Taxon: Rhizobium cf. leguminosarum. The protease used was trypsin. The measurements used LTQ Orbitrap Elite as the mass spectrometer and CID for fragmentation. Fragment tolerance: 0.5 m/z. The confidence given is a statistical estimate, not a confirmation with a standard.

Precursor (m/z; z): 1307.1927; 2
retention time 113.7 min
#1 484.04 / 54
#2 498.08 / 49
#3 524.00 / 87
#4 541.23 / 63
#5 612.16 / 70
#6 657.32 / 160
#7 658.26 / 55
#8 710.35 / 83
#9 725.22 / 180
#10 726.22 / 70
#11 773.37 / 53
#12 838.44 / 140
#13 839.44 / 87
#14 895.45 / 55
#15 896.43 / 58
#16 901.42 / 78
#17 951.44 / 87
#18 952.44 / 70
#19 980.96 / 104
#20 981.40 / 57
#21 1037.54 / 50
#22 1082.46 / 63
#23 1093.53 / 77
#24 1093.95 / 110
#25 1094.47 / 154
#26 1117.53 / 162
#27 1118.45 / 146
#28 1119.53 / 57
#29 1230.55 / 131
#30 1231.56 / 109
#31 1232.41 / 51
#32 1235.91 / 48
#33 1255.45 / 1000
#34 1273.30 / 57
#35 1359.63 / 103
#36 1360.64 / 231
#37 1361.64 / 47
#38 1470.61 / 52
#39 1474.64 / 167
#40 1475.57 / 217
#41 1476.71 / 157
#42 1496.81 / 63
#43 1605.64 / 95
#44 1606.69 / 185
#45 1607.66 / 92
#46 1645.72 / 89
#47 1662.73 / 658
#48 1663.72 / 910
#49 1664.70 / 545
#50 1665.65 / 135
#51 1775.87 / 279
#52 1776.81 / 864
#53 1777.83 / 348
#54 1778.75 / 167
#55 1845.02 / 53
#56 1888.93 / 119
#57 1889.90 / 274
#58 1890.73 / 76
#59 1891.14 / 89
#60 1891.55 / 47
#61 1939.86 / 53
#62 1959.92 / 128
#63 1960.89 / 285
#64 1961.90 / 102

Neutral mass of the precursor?
Taking the proton mass 1.00728 off the m/z and then multiplying by 2 gives 2612.371 Da.

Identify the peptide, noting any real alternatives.
ALQDIIAILGMDELSEEDKIAVAR 0.99

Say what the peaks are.
y6	657.32
y8	901.42
y10	1117.53
y11	1230.55
y12	1359.63
y13	1474.64
y14	1605.64
y15	1662.73
y16	1775.87
y17	1888.93
y18	1959.92
y18 2+	980.96
y20 2+	1093.53
b5	541.23
b7	725.22
b8	838.44
b9	951.44
b14	1496.81
y15-NH3	1645.72
b18-NH3	1939.86
y6 13C	658.26
b7 13C	726.22
b8 13C	839.44
y11 13C	1231.56